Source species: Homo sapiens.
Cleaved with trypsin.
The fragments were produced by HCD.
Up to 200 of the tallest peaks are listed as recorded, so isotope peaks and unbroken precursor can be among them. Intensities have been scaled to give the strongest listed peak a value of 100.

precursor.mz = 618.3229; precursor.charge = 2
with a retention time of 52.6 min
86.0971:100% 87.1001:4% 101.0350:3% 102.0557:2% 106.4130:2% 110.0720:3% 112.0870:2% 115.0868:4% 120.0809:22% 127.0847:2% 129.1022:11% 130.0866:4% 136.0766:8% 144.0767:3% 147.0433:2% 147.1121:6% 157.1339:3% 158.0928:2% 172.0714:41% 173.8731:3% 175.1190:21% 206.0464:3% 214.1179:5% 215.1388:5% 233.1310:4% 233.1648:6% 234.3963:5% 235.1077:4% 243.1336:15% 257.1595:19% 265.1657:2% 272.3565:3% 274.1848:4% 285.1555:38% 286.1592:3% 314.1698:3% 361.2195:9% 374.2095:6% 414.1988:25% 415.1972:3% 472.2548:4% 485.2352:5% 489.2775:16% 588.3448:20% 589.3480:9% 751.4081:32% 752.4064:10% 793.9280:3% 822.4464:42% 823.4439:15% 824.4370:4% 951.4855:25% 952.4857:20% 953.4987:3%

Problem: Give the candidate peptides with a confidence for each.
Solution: {"[Carbamyl]-GALEAYVQSVR": "99%"}

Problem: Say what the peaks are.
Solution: imm(L/I) 86.0971 | imm(L/I) 13C 87.1001 | b1 101.0350 | imm(E) 102.0557 | imm(R-NH3) 112.0870 | imm(Y) 136.0766 | a2 144.0767 | y1-NH3 158.0928 | b2 172.0714 | y1 175.1190 | internal-LE-CO 215.1388 | internal-AY 235.1077 | internal-LE 243.1336 | a3 257.1595 | y2 274.1848 | b3 285.1555 | b3 13C 286.1592 | internal-ALE 314.1698 | y3 361.2195 | b4 414.1988 | y4-NH3 472.2548 | b5 485.2352 | y4 489.2775 | y5 588.3448 | y5 13C 589.3480 | y6 751.4081 | y6 13C 752.4064 | y7 822.4464 | y7 13C 823.4439 | y8 951.4855 | y8 13C 952.4857

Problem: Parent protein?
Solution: Conserved oligomeric Golgi complex subunit 5 (COG5, Q9UP83), residues 824 to 834.